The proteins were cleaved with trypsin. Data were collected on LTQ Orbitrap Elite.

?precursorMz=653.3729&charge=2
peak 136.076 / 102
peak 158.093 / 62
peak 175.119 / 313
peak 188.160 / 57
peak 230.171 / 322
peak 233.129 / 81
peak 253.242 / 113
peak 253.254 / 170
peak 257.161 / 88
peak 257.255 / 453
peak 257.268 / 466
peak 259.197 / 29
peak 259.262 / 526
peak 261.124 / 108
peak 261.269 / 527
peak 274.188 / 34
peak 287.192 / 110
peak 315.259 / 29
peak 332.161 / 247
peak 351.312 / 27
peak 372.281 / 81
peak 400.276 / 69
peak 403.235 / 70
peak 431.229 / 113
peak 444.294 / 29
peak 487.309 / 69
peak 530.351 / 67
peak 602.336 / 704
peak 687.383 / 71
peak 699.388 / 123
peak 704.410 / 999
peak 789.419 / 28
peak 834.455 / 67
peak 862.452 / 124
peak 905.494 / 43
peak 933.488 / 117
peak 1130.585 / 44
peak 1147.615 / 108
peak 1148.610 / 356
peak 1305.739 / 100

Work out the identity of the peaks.
175.119 is y1 +R, 274.188 is y2 +V, 444.294 is y4 +AV, 704.410 is y6 +PY, 287.192 is b1 +[+229.1629]-G, 400.276 is b2 +L, 487.309 is b3 +S, 602.336 is b4 +D, 699.388 is b5 +P, 862.452 is b6 +Y, 933.488 is b7 +A, 158.093 is y1-NH3, 257.161 is y2-NH3, 687.383 is y6-NH3, 259.197 is a1, 372.281 is a2, 834.455 is a6, 905.494 is a7, 1305.739 is precursor, 233.129 is int. PY-CO, 261.124 is int. PY, 332.161 is int. PYA, 431.229 is int. PYAV, 136.076 is immonium Y, 230.171 is whole tag

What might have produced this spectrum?
  [+229.1629]-GLSDPYAVVR 99%

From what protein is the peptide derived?
Extended synaptotagmin-2 (MGAL_10B067209, A0A8B6FLN2), residues 208 to 217.

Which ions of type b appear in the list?
b1, b2, b3, b4, b5, b6 and b7.